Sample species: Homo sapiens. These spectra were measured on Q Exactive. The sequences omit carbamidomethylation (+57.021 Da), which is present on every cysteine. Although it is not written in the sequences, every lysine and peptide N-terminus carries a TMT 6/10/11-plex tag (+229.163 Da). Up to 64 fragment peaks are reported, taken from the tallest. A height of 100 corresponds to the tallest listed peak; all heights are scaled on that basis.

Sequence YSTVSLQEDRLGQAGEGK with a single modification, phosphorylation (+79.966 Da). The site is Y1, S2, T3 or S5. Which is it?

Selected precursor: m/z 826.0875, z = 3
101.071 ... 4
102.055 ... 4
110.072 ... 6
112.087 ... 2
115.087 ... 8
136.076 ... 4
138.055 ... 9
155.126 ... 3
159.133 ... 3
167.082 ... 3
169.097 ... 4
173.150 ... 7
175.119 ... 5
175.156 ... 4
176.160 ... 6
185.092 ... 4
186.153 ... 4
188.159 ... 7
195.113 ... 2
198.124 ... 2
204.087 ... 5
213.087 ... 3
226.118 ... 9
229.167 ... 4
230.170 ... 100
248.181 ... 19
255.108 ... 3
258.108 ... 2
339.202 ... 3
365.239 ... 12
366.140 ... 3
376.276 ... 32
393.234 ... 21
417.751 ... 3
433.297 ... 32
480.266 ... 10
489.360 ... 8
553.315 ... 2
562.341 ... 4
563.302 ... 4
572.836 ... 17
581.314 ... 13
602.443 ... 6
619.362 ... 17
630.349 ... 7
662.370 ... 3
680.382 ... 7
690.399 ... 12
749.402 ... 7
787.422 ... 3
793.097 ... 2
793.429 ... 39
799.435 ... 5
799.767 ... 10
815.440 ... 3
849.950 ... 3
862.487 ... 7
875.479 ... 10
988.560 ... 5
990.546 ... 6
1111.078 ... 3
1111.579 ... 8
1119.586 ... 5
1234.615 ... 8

The signal assigned to b3 at 581.314 and b4 at 680.382 is compatible with S5 and not with T3. Localization to S5 is in line with b2 at 480.266, b3 at 581.314 and b4 at 680.382; localization to S2 is not. S5 fits b1 at 393.234, b2 at 480.266 and b3 at 581.314; the alternative, Y1, fails to. The site of modification is S5; the peptide is YSTVS[+79.9663]LQEDRLGQAGEGK.

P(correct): 99%
Annotation:
| m/z | ion |
|---|---|
| 101.071 | imm(Q) |
| 102.055 | imm(E) |
| 112.087 | imm(R-NH3) |
| 136.076 | imm(Y) |
| 230.170 | whole tag |
| 258.108 | QE internal |
| 365.239 | a1 |
| 376.276 | y1 |
| 393.234 | b1 |
| 433.297 | y2 |
| 480.266 | b2 |
| 553.315 | a3 |
| 562.341 | y3 |
| 563.302 | b3-H2O |
| 572.836 | y9²⁺ |
| 581.314 | b3 |
| 619.362 | y4 |
| 630.349 | y10²⁺ |
| 662.370 | b4-H2O |
| 680.382 | b4 |
| 690.399 | y5 |
| 749.402 | b5-H3PO4 |
| 793.429 | precursor-H3PO4³⁺ |
| 815.440 | y13²⁺ |
| 849.950 | y14-H3PO4²⁺ |
| 862.487 | b6-H3PO4 |
| 875.479 | y7 |
| 988.560 | y8 |
| 990.546 | b7-H3PO4 |
| 1119.586 | b8-H3PO4 |
| 1234.615 | b9-H3PO4 |